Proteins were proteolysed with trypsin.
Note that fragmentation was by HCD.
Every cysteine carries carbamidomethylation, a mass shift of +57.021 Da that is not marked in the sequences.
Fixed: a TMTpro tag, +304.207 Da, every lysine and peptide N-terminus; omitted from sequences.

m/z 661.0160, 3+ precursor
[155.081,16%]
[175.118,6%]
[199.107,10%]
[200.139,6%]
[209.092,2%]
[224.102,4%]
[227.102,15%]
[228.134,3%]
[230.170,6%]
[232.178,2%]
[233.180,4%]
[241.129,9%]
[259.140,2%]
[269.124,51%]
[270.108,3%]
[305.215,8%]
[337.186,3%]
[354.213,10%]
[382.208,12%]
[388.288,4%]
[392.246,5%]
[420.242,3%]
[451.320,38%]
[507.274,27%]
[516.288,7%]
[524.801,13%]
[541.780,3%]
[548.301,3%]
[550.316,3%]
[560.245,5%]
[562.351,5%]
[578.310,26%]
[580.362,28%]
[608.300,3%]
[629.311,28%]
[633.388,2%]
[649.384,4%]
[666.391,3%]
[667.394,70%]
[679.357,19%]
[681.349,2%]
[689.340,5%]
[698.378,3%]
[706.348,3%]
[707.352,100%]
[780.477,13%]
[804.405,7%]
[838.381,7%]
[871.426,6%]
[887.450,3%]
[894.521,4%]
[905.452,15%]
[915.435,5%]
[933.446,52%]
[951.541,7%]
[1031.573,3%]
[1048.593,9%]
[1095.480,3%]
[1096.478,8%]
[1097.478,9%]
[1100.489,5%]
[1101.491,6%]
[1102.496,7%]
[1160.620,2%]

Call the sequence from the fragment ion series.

The precursor's neutral mass is 1980.026 Da, given m/z 661.0160 and charge 3+.

In the y series, reading runs from the C-terminus and begins at water plus a proton (19.018):
y1 451.320: +432.302 = K(+304.21)
y2 580.362: +129.042 = E
y3 667.394: +87.032 = S
y4 780.477: +113.083 = L/I
y5 894.521: +114.044 = N
y6 951.541: +57.020 = G
y7 1048.593: +97.052 = P
What is left from the last y ion to MH+: 932.44 = a gap, left open

b series from the N-terminal end, starting value H+ (1.007):
b1 392.246: +391.239 = S with the terminal +304.21
b2 507.274: +115.028 = D
b3 578.310: +71.036 = A
b4 707.352: +129.042 = E
b5 804.405: +97.053 = P
b6 933.446: +129.041 = E

Assigned peptide SDAEPEPGNLSEK, theoretical mass 1980.030 Da. Caveat: nothing in these steps tells L from I.

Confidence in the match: almost certain
Peak labels: 155.081 is int PG; 199.107 is int EP-28; 200.139 is int NL-28; 209.092 is int EP-18; 227.102 is int EP; 228.134 is int NL; 269.124 is int PGN; 305.215 is cleaved tag; 382.208 is int PGNL; 392.246 is b1; 451.320 is y1; 507.274 is b2; 516.288 is y7-17^2; 524.801 is y7^2; 550.316 is a3; 562.351 is y2-18; 578.310 is b3; 580.362 is y2; 608.300 is int PEPGNL; 649.384 is y3-18; 667.394 is y3; 679.357 is a4; 689.340 is b4-18; 707.352 is b4; 780.477 is y4; 804.405 is b5; 894.521 is y5; 905.452 is a6; 915.435 is b6-18; 933.446 is b6; 951.541 is y6; 1031.573 is y7-17; 1048.593 is y7; 1160.620 is y8-17